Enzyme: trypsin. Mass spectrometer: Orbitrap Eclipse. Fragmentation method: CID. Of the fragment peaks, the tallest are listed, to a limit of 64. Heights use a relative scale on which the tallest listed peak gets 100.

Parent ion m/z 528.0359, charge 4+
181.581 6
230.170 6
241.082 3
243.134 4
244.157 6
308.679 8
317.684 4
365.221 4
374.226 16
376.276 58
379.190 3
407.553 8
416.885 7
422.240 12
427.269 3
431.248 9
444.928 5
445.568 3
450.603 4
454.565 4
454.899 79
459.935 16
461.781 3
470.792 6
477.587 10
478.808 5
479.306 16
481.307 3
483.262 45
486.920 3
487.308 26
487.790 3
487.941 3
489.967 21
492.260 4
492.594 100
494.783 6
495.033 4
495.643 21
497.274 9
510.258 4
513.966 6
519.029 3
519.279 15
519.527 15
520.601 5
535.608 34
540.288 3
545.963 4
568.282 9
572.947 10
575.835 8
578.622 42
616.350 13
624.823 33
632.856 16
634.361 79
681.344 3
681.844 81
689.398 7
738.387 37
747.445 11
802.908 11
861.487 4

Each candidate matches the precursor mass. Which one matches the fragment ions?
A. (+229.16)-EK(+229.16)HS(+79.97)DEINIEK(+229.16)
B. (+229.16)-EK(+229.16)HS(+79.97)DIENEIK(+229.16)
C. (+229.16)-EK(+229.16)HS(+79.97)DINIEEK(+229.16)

Answer: C, (+229.16)-EK(+229.16)HS(+79.97)DINIEEK(+229.16).

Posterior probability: 0.99
Peak labels: 230.170 whole tag; 243.134 internal IE; 244.157 y_2-H2O^2+; 308.679 y_3-H2O^2+; 317.684 y_3^2+; 365.221 y_4-H2O^2+; 374.226 y_4^2+; 376.276 y_1; 379.190 b_5^3+; 416.885 b_6^3+; 422.240 y_5-H2O^2+; 427.269 b_3^2+; 431.248 y_5^2+; 454.899 b_7^3+; 461.781 b_4-H3PO4^2+; 487.308 y_2-H2O; 487.790 y_6^2+; 492.594 b_8^3+; 535.608 b_9^3+; 568.282 b_5^2+; 575.835 b_6-H3PO4^2+; 578.622 b_10^3+; 616.350 y_3-H2O; 624.823 b_6^2+; 632.856 b_7-H3PO4^2+; 634.361 y_3; 681.844 b_7^2+; 689.398 b_8-H3PO4^2+; 738.387 b_8^2+; 747.445 y_4; 802.908 b_9^2+; 861.487 y_5